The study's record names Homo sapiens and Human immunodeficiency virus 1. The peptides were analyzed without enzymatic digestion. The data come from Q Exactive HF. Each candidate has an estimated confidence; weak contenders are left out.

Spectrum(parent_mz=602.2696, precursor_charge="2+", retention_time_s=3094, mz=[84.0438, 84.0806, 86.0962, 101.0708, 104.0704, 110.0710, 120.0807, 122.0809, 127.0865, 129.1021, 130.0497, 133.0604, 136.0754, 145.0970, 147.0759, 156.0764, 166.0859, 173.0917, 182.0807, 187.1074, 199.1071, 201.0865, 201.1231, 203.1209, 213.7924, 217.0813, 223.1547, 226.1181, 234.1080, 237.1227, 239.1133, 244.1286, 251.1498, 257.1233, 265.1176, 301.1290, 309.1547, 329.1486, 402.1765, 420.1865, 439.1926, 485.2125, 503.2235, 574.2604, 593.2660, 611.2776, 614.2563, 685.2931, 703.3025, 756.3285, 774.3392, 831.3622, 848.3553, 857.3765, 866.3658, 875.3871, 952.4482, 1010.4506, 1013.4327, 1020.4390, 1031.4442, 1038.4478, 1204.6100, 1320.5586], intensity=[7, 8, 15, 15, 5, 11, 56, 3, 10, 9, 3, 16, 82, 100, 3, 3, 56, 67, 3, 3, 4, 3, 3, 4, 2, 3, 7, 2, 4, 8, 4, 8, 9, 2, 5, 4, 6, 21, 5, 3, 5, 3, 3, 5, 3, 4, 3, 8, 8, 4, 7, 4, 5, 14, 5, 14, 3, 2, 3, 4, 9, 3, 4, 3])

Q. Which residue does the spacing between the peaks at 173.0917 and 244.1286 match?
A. Gap 71.0369: alanine (A), residue mass 71.0371.

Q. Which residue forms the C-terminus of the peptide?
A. Phenylalanine [F].

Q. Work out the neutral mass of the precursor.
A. The neutral mass is 1202.525 Da, from (m/z − 1.00728) × 2.

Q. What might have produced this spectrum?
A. TAAETHYTYF, probability 99%

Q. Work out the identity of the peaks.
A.
166.0859: y1
329.1486: y2
831.3622: y6
1031.4442: y8
173.0917: b2
244.1286: b3
611.2776: b6
774.3392: b7
875.3871: b8
1038.4478: b9
1013.4327: y8-18
226.1181: b3-18
756.3285: b7-18
857.3765: b8-18
1020.4390: b9-18
145.0970: a2
1010.4506: a9
201.0865: AE internal
237.1227: YT-28 internal
239.1133: TH internal
265.1176: YT internal
301.1290: HY internal
402.1765: THY internal
439.1926: AETH internal
503.2235: THYT internal
84.0438: Imm-E-18
110.0710: Imm-H
120.0807: Imm-F
136.0754: Imm-Y